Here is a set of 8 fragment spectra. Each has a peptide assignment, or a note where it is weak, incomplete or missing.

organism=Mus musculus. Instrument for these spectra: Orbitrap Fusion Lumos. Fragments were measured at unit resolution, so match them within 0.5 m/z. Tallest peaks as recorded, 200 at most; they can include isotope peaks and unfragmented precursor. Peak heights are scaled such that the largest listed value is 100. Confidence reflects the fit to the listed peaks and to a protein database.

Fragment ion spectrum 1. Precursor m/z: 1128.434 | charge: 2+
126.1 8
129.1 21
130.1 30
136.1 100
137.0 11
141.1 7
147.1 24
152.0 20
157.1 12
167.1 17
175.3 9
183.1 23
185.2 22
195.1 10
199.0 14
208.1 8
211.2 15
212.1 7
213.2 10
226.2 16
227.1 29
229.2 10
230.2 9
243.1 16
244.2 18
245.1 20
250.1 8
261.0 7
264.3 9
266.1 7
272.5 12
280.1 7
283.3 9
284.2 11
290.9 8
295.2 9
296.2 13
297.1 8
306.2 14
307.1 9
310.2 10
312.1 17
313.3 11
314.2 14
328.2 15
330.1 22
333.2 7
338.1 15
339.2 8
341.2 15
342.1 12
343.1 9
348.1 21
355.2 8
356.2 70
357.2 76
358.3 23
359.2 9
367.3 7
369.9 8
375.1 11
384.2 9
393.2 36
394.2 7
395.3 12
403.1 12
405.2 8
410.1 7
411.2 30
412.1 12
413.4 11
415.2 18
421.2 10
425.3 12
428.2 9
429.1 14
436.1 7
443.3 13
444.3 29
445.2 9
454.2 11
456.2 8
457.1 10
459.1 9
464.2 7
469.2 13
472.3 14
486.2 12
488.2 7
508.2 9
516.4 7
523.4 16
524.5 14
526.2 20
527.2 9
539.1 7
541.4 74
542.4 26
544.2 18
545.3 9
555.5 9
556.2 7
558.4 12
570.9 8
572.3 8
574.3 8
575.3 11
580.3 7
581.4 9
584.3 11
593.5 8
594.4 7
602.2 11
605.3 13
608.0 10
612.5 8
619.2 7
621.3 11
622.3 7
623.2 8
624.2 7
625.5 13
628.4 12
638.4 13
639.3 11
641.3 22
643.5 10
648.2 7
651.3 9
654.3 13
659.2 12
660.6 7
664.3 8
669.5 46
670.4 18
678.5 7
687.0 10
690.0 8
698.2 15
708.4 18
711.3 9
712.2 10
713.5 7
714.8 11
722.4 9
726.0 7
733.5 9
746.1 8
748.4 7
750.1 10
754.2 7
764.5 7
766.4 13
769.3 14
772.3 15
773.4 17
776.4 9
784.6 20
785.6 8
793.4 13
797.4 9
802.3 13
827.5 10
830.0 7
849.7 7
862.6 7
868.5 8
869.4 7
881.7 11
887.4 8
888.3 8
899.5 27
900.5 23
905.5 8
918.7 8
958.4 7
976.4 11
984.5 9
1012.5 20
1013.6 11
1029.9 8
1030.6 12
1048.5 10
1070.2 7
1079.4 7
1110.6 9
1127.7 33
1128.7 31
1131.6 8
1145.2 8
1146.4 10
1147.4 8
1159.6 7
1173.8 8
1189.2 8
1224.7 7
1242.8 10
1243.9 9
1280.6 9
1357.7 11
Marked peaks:
147.1  y1+
357.2  y3+
444.3  y4+
541.4  y5+
669.5  y6+
784.6  y7+
899.5  y8+
1012.5  y9+
1357.7  y12+
827.5  y14++
227.1  b2+
356.2  b3+
602.2  b5+
129.1  y1-H2O+
130.1  y1-NH3+
523.4  y5-H2O+
1110.6  y10-NH3+
1224.7  y11-H2O+
338.1  b3-H2O+
469.2  b4-H2O+
199.0  a2+
328.2  a3+
459.1  a4+
358.3  y3+ isotope
445.2  y4+ isotope
542.4  y5+ isotope
670.4  y6+ isotope
785.6  y7+ isotope
1013.6  y9+ isotope
Possible identities:
- [-17.0265]-QDEMDES[+79.9663]DDDLDDKPSPIK isolated at M+1 [very high, 99%]
Intensity explained: 26%

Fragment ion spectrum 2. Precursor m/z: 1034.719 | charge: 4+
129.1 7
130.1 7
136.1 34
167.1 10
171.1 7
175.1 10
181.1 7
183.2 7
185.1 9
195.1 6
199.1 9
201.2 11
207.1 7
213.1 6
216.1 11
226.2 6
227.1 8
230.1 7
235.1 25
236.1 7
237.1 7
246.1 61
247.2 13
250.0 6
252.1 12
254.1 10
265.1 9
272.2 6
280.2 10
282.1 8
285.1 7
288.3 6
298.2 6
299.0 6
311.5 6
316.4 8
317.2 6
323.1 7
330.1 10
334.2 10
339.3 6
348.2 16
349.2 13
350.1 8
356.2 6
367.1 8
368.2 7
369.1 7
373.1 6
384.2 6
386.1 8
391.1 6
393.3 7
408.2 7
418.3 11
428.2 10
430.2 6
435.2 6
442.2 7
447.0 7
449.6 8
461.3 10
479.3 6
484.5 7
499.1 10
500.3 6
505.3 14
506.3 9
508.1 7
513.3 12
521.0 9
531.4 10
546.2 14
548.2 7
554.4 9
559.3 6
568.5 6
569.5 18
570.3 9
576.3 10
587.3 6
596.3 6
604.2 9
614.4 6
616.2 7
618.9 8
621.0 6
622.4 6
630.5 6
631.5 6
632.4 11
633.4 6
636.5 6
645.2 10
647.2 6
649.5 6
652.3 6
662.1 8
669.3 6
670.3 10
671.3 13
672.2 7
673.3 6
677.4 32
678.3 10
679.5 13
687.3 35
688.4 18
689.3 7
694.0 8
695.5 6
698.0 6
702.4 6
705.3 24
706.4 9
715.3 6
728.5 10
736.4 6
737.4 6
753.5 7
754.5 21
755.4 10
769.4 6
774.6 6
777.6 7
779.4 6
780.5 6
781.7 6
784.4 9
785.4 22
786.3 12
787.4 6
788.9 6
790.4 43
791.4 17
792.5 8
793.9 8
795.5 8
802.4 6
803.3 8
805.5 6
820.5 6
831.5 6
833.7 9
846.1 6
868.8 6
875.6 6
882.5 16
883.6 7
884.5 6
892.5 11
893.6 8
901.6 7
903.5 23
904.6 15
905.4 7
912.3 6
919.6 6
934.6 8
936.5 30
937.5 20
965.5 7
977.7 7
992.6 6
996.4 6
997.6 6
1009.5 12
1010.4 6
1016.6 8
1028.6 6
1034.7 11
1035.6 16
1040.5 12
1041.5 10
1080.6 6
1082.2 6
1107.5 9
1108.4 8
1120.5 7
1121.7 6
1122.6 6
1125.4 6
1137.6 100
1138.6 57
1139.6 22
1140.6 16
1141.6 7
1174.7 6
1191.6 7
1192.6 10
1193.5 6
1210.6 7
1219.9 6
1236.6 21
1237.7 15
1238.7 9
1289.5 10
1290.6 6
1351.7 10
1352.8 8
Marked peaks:
175.1  y1+
246.1  y2+
418.3  y4+
546.2  y5+
677.4  y6+
790.4  y7+
903.5  y8+
1040.5  y9+
521.0  y9++
1137.6  y10+
569.5  y10++
1236.6  y11+
618.9  y11++
1351.7  y12+
833.7  y16++
227.1  b2+
803.3  b7+
1125.4  b10+
604.2  b6-H3PO4+
705.3  b7-H3PO4+
802.4  b8-H3PO4+
1107.5  b10-H2O+
199.1  a2+
136.1  imm. Y
678.3  y6+ isotope
791.4  y7+ isotope
904.6  y8+ isotope
1138.6  y10+ isotope
1237.7  y11+ isotope
1352.8  y12+ isotope
Possible identities:
- EPS[+79.9663]GNHTPPQLSPSLSQS[+79.9663]TYTTGGSLDVPHIIMQGDAR [very low, 20%]
- EPS[+79.9663]GNHTPPQLSPSLS[+79.9663]QSTYTTGGSLDVPHIIMQGDAR [very low, 15%]
- EPS[+79.9663]GNHTPPQLS[+79.9663]PSLSQSTYTTGGSLDVPHIIMQGDAR [very low, 15%]
- EPS[+79.9663]GNHTPPQLSPSLSQST[+79.9663]YTTGGSLDVPHIIMQGDAR [very low, 10%]
Localization is not certain.

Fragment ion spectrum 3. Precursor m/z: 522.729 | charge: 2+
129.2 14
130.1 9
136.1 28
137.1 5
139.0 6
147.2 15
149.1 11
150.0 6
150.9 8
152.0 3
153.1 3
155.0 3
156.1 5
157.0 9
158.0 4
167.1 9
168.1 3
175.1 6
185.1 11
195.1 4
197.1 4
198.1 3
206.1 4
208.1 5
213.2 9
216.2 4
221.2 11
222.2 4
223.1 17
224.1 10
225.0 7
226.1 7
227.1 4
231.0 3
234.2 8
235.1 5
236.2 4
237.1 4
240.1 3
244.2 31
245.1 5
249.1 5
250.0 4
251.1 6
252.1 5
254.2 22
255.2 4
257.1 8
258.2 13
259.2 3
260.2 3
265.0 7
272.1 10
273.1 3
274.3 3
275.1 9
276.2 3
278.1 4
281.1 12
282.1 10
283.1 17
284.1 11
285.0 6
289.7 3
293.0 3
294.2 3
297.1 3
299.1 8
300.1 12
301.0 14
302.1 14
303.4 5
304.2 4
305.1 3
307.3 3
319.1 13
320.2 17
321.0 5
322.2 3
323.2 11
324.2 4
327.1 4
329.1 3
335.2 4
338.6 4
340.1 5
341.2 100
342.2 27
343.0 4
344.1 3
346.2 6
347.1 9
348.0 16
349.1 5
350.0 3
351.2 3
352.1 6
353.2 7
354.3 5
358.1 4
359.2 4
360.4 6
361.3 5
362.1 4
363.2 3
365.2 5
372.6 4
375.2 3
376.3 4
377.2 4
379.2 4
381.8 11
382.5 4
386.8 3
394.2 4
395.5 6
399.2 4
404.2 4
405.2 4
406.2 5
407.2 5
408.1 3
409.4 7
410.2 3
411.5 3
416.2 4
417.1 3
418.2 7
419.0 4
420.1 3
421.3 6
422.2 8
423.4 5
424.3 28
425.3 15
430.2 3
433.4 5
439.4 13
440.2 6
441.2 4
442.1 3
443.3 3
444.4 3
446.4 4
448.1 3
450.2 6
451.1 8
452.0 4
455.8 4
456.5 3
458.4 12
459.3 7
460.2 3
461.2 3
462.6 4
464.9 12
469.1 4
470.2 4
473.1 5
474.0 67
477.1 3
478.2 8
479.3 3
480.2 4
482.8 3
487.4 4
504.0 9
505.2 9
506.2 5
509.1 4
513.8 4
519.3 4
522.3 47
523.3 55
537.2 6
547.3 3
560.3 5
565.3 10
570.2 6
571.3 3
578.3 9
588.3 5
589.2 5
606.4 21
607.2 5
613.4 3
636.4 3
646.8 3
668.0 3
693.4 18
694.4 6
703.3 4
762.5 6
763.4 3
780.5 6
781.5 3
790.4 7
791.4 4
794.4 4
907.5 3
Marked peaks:
147.2  y1+
244.2  y2+
341.2  y3+
565.3  y5+
693.4  y7+
439.4  y9++
265.0  b2+
480.2  b5+
129.2  y1-H2O+
323.2  y3-H2O+
167.1  b2-H3PO4+
254.2  b3-H3PO4+
469.1  b6-H3PO4+
606.4  b7-H3PO4+
703.3  b8-H3PO4+
474.0  prec-H3PO4++
607.2  b7-H3PO4+ isotope
694.4  y7+ isotope
Possible identities:
- S[+79.9663]PSGASHPPK [very high, 98%]
Intensity explained: 24%

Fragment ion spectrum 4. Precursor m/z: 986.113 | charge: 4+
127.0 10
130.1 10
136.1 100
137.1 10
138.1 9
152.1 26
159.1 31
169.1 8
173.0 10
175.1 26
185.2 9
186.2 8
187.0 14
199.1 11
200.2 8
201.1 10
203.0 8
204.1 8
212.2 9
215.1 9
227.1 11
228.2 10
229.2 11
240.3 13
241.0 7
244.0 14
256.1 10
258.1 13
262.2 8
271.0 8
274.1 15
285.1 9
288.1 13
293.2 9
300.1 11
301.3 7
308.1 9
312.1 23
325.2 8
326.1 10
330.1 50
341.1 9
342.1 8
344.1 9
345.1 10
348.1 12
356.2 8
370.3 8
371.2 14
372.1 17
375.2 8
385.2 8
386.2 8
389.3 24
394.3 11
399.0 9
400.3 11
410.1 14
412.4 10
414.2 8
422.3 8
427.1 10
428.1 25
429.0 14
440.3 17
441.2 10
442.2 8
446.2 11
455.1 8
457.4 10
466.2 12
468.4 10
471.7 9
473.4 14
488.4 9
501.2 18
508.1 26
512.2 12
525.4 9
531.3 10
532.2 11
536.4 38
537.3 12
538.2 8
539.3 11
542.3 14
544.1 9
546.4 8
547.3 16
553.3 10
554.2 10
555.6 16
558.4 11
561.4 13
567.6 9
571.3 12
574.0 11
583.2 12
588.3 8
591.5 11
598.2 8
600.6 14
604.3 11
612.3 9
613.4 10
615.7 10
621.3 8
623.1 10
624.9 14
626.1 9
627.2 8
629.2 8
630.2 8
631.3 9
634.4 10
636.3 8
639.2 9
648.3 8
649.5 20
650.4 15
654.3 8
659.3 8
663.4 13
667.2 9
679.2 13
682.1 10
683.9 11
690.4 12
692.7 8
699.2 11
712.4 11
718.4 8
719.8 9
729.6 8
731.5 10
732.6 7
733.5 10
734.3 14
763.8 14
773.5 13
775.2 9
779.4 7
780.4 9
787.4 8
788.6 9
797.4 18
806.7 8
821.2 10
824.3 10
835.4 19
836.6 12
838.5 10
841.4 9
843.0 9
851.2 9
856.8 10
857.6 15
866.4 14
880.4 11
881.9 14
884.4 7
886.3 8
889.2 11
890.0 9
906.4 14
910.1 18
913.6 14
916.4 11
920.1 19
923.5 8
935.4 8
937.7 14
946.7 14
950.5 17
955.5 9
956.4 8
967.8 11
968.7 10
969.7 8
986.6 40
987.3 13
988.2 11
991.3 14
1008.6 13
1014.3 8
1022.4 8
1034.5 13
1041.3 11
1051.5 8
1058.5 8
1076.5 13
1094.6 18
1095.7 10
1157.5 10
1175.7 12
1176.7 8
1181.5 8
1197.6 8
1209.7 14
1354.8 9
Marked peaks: none made
Possible identities: not identified

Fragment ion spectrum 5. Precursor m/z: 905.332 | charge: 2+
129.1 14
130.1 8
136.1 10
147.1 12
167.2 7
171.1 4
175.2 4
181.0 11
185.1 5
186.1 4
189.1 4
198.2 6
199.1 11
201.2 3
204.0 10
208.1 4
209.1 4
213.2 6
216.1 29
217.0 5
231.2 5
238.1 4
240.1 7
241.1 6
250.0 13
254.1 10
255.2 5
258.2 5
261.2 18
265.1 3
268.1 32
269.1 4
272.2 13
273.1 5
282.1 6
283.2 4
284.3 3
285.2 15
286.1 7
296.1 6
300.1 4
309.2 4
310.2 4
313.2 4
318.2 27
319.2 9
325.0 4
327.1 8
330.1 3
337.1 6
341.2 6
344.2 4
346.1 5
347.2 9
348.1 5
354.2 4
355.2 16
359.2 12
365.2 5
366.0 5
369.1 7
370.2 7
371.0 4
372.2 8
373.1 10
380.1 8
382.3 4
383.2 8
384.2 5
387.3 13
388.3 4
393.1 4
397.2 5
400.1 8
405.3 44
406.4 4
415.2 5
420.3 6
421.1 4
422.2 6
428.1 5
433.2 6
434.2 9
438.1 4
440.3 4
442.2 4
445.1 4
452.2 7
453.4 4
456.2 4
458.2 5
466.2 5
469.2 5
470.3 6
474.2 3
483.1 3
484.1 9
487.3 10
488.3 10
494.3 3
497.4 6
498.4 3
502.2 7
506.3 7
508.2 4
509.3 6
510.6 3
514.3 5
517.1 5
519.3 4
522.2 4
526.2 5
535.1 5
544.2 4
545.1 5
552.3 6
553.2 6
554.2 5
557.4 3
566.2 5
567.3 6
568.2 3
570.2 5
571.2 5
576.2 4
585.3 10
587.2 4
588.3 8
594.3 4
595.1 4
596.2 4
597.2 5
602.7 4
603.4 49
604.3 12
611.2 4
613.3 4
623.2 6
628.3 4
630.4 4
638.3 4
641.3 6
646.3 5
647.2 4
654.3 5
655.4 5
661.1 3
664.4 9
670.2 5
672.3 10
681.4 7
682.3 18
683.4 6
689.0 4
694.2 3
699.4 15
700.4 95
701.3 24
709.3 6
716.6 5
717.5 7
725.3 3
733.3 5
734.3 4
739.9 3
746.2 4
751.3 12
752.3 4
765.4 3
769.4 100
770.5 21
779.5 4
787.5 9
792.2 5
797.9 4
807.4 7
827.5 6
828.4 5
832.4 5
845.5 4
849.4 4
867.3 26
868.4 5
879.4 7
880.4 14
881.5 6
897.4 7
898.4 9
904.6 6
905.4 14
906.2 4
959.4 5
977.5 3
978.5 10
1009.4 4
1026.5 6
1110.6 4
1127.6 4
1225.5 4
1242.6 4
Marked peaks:
147.1  y1+
204.0  y2+
261.2  y3+
318.2  y4+
405.3  y5+
506.3  y6+
603.4  y7+
867.3  y9+
434.2  y9++
1225.5  y12+
216.1  b2+
383.2  b3+
585.3  b5+
129.1  y1-H2O+
387.3  y5-H2O+
672.3  y8-H3PO4+
769.4  y9-H3PO4+
849.4  y9-H2O+
977.5  y10-H2O+
978.5  y10-NH3+
1026.5  y11-H3PO4+
1127.6  y12-H3PO4+
1242.6  y13-H3PO4+
198.2  b2-H2O+
199.1  b2-NH3+
285.2  b3-H3PO4+
365.2  b3-H2O+
372.2  b4-H3PO4+
452.2  b4-H2O+
487.3  b5-H3PO4+
588.3  b6-H3PO4+
355.2  a3+
388.3  y5-H2O+ isotope
406.4  y5+ isotope
604.3  y7+ isotope
868.4  y9+ isotope
Possible identities:
- SQS[+79.9663]SDTEQPS[+79.9663]PTSGGGK [moderate, 65%]
- SQSSDT[+79.9663]EQPS[+79.9663]PTSGGGK [very low, 20%]
- SQSS[+79.9663]DTEQPS[+79.9663]PTSGGGK [very low, 10%]
Localization is not certain.

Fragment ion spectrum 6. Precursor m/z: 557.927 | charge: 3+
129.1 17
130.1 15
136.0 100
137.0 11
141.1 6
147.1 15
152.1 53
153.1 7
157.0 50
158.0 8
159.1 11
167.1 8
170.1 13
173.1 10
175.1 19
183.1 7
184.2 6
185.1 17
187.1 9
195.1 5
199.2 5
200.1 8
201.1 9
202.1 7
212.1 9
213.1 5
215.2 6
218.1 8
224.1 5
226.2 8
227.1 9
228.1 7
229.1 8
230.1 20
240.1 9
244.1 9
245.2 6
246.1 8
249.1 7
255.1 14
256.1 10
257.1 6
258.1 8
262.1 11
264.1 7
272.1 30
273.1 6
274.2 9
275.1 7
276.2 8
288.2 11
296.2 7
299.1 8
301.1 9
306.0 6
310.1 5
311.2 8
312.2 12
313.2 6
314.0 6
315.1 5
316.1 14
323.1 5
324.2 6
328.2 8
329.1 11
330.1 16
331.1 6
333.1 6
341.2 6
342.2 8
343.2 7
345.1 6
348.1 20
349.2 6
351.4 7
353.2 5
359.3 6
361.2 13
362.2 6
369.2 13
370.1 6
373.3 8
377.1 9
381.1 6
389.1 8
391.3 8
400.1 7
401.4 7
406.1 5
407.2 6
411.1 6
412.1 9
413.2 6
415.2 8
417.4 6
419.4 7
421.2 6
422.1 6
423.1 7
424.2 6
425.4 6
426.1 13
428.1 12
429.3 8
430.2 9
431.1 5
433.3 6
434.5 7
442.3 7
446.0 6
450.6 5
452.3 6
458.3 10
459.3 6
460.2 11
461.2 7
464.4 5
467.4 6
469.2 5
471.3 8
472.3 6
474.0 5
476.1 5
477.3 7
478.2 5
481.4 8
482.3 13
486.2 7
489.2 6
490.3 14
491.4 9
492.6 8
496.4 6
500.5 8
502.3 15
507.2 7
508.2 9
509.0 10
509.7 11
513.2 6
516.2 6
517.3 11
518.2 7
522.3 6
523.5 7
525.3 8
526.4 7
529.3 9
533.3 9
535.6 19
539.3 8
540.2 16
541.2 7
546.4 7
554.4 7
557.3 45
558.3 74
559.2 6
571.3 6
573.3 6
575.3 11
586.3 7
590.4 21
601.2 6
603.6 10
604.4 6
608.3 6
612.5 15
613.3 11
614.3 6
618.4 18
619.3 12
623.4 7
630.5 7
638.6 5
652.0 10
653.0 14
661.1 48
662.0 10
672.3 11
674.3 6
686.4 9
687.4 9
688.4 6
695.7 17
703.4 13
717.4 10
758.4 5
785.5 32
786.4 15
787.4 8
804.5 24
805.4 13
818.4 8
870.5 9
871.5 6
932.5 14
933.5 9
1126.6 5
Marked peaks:
175.1  y1+
272.1  y2+
490.3  y4+
618.4  y5+
717.4  y6+
804.5  y7+
932.5  y8+
535.6  y9++
1126.6  y10+
612.5  y11++
185.1  b2+
167.1  b2-H2O+
652.0  b13-H3PO4++
157.0  a2+ or y1-H2O+
805.4  y7+ isotope
933.5  y8+ isotope
Possible identities:
- SPPS[+79.9663]PGHQSVQAFPR [high, 90%]
- S[+79.9663]PPSPGHQSVQAFPR [very low, 5%]
Localization is not certain.
Intensity explained: 13%

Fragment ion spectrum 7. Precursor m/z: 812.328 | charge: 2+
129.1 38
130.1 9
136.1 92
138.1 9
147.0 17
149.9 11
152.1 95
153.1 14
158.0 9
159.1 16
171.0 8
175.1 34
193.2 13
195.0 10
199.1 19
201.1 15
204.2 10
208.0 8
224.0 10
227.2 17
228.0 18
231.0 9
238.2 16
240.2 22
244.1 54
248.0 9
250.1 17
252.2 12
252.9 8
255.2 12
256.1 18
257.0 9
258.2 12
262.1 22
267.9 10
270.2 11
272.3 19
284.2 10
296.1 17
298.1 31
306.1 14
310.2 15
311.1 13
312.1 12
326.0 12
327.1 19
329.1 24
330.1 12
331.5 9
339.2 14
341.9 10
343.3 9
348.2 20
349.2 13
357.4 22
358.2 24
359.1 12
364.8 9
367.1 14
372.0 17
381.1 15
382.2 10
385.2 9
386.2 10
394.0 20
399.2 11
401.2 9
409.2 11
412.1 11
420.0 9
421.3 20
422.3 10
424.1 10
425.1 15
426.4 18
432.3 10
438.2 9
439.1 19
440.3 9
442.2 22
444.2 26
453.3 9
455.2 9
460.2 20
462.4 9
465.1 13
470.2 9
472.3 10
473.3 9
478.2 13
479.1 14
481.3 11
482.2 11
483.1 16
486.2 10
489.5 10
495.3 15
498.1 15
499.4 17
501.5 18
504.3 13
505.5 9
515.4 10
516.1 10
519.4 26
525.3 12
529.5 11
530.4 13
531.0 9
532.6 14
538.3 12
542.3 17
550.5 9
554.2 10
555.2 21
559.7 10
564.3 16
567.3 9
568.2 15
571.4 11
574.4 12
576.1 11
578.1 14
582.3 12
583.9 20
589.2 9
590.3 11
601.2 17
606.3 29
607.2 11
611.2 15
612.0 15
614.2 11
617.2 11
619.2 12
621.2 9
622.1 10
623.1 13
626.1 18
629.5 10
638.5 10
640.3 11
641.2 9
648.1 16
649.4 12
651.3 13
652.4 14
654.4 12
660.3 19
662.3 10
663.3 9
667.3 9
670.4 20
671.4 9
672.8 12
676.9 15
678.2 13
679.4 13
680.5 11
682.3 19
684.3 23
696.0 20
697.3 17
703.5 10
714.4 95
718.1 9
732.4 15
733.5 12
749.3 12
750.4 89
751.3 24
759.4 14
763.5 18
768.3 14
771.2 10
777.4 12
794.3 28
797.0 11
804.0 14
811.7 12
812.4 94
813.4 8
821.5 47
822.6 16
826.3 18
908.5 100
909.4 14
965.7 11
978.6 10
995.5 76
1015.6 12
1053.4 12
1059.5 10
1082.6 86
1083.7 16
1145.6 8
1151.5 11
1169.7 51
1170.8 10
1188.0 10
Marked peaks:
175.1  y1+
262.1  y2+
519.4  y5+
606.3  y6+
750.4  y8+
821.5  y9+
908.5  y10+
995.5  y11+
1082.6  y12+
1169.7  y13+
159.1  b2+
455.2  b4+
444.2  b5-H3PO4+
611.2  b6-H2O+
1151.5  b14-H3PO4+
298.1  a3+
607.2  y6+ isotope
751.3  y8+ isotope
822.6  y9+ isotope
909.4  y10+ isotope
1083.7  y12+ isotope
1170.8  y13+ isotope
Possible identities:
- TGS[+79.9663]ESSSSAGSSGSLSR [moderate, 75%]
- TGSES[+79.9663]SSSAGSSGSLSR [very low, 15%]
- T[+79.9663]GSESSSSAGSSGSLSR [very low, 5%]
Localization is not certain.

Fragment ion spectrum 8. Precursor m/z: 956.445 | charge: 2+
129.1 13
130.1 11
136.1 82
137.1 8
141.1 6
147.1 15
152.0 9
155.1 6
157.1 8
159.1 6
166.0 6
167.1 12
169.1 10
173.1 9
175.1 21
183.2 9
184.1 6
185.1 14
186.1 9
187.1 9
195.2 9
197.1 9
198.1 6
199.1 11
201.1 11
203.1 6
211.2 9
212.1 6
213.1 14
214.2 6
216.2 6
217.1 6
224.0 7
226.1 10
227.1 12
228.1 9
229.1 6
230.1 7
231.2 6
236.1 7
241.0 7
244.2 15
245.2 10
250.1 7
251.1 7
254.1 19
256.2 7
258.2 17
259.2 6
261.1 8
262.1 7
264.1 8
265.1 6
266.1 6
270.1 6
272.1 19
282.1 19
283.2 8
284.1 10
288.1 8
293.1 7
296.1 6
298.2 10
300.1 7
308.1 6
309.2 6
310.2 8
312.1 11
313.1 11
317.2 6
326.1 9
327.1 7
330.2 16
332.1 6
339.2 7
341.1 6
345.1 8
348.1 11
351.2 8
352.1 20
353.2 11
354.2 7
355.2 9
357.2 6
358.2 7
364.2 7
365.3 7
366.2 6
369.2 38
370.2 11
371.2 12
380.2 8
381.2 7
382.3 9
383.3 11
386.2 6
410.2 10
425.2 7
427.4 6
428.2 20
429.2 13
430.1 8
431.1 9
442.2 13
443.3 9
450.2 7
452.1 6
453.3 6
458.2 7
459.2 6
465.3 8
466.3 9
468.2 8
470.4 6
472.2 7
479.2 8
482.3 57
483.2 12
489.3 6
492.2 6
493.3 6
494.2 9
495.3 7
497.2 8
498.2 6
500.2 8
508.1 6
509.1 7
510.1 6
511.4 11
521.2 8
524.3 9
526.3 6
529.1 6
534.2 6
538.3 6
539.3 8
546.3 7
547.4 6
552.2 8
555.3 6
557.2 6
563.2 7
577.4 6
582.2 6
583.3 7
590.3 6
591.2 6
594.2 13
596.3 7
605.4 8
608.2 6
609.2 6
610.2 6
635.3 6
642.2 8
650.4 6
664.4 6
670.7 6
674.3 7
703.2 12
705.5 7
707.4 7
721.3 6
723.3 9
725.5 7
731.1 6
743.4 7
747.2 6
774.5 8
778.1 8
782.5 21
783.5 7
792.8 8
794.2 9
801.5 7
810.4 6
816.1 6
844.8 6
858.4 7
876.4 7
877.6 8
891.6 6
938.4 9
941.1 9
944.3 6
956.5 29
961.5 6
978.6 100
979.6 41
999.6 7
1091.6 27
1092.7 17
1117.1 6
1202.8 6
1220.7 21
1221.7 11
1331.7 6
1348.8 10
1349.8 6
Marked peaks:
175.1  y1+
272.1  y2+
369.2  y3+
482.3  y4+
725.5  y6+
782.5  y7+
978.6  y9+
1091.6  y10+
1220.7  y11+
1348.8  y12+
213.1  b2+
380.2  b3+
157.1  y1-H2O+
351.2  y3-H2O+
707.4  y6-H2O+
961.5  y9-NH3+
1331.7  y12-NH3+
195.2  b2-H2O+
282.1  b3-H3PO4+
466.3  b5-H3PO4+
594.2  b6-H3PO4+
674.3  b6-H2O+
723.3  b7-H3PO4+
185.1  a2+
352.1  a3+
370.2  y3+ isotope
483.2  y4+ isotope
783.5  y7+ isotope
979.6  y9+ isotope
1092.7  y10+ isotope
1221.7  y11+ isotope
1349.8  y12+ isotope
Possible identities:
- DPS[+79.9663]PSQELPVGQDLPPR [high, 90%]
- DPSPS[+79.9663]QELPVGQDLPPR [very low, 5%]
Localization is not certain.
Intensity explained: 29%